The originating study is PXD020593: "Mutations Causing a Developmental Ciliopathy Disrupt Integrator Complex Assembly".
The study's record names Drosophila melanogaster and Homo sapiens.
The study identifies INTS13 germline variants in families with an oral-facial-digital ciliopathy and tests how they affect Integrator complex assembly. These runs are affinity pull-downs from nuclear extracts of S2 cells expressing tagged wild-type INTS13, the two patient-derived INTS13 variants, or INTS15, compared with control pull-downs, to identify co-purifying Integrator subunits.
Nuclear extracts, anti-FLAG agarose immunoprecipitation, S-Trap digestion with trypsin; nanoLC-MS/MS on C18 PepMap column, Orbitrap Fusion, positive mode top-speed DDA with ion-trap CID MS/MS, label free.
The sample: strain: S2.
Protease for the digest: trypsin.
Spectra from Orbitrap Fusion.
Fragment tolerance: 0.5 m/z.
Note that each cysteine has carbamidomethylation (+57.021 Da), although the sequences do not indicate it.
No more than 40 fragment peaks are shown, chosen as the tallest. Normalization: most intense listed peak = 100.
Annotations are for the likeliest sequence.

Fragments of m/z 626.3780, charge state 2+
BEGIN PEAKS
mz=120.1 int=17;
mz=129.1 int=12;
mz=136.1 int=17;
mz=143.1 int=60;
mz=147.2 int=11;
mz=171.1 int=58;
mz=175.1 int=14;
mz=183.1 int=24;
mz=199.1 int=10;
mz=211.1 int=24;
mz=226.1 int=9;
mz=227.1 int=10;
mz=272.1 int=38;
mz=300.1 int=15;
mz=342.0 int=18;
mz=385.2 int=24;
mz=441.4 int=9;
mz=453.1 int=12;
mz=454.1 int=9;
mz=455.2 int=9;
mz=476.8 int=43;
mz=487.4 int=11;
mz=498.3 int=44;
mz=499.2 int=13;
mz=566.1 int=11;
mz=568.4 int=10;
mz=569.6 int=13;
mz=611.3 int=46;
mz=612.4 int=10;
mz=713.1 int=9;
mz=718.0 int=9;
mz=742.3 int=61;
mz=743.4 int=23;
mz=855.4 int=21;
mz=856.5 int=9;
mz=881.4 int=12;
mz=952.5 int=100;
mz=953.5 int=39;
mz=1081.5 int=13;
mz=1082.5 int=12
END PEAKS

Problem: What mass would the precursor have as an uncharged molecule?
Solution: Neutral mass: 1250.741 Da; formula: (m/z − 1.00728) × 2.

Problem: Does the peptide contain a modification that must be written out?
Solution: No modifications to list.

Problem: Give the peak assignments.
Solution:
- 143.1: a2
- 171.1: b2
- 175.1: y1
- 272.1: y2
- 300.1: b3
- 385.2: y3
- 476.8: y8++
- 498.3: y4
- 499.2: y4 isotope
- 611.3: y5
- 612.4: y5 isotope
- 742.3: y6
- 743.4: y6 isotope
- 855.4: y7
- 856.5: y7 isotope
- 952.5: y8
- 953.5: y8 isotope
- 1081.5: y9

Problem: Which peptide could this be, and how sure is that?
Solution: AVEPLMLLIPR - 0.99